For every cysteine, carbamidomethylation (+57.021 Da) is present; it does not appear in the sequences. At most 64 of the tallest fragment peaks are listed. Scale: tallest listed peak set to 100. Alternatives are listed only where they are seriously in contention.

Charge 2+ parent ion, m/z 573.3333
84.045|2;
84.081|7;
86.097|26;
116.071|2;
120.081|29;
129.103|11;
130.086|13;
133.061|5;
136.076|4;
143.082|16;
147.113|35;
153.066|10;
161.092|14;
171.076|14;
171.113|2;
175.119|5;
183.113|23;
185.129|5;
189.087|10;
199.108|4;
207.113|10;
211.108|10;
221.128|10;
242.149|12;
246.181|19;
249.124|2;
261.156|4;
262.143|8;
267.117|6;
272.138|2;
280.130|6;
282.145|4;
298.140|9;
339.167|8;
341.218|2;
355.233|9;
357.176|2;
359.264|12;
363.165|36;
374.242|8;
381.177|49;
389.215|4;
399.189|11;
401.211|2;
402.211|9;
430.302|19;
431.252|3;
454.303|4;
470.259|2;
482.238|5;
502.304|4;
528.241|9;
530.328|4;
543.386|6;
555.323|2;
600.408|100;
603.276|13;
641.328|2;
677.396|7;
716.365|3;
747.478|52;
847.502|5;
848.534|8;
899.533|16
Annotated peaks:
147.113,y1 +K
246.181,y2 +V
359.264,y3 +L
430.302,y4 +A
543.386,y5 +L
600.408,y6 +G
747.478,y7 +F
374.242,y7++
848.534,y8 +T
211.108,b2 +(-17.03)-QV
298.140,b3 +S
399.189,b4 +T
603.276,b6 +FG
716.365,b7 +L
129.103,y1-H2O
130.086,y1-NH3
280.130,b3-H2O
381.177,b4-H2O
528.241,b5-H2O
84.045,a1
183.113,a2
161.092,internal ST-CO
171.076,internal ST-H2O
171.113,internal GL
185.129,internal LA
189.087,internal ST
221.128,internal TF-CO
242.149,internal GLA
249.124,internal TF
355.233,internal GLAL
389.215,internal FGLA
84.081,K-NH3 immonium
86.097,L/I immonium
120.081,F immonium
Possible identities:
  (-17.03)-QVSTFGLALVK: 0.99
Elemental formula: C54H88N12O15
Theoretical neutral mass: 1144.6492 Da
Precursor mass error: +2.5 ppm
Share of listed intensity explained: 74%
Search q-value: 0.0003
Measured neutral mass: 1144.652 Da

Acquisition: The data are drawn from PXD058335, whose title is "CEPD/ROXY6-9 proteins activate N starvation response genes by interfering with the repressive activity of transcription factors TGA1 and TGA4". The material is from Arabidopsis thaliana. Sample conditions: strain: Col-0; material: root; treatment: biotin 150 µM, 1 h; extract: streptavidin pull-down of biotinylated proteins. The protease used was trypsin. Mass spectrometer: Q Exactive HF. The software merged each recognised isotope cluster into one peak at charge 1.